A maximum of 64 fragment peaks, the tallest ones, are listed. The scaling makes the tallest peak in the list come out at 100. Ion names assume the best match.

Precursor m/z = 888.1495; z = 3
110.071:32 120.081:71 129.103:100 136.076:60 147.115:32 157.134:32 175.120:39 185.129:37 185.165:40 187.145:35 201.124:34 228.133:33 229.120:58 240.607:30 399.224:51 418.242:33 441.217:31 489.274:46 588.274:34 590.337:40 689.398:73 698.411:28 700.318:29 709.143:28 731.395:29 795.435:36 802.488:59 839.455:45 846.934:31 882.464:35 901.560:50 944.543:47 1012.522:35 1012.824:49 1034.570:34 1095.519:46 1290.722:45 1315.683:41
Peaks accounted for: 120.081 [imm. F]; 136.076 [imm. Y]; 157.134 [int. LA-28]; 175.120 [y1]; 185.129 [int. LA]; 201.124 [a2]; 229.120 [b2]; 399.224 [b4]; 418.242 [y4]; 489.274 [y5]; 590.337 [y6]; 689.398 [y7]; 802.488 [y8]; 882.464 [precursor-17^3]; 901.560 [y9]
Shortlist: {"DIVAYDLAGQSPFAEALVIVTAGSVR": "fairly confident, 90%"}
Modifications: none
Elemental formula: C120H192N30O38
Theoretical neutral mass: 2661.4014 Da
Precursor error: +9.5 ppm
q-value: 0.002
From protein: Ribosomal silencing factor RsfS (rsfS, Q72BL7)
Location: 31-56
Protein's organism: Nitratidesulfovibrio vulgaris
Precursor neutral mass: 2661.427 Da

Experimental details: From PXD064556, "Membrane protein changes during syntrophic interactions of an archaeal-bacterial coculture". Species in the dataset: Nitratidesulfovibrio vulgaris str. Hildenborough and Methanococcus maripaludis S2. Sample details: material: whole cells; medium: CCMA medium, anaerobic, 37 °C; time: stationary phase. The digestion used trypsin. Mass spectrometer: Orbitrap Exploris 480. Fragmentation method: HCD.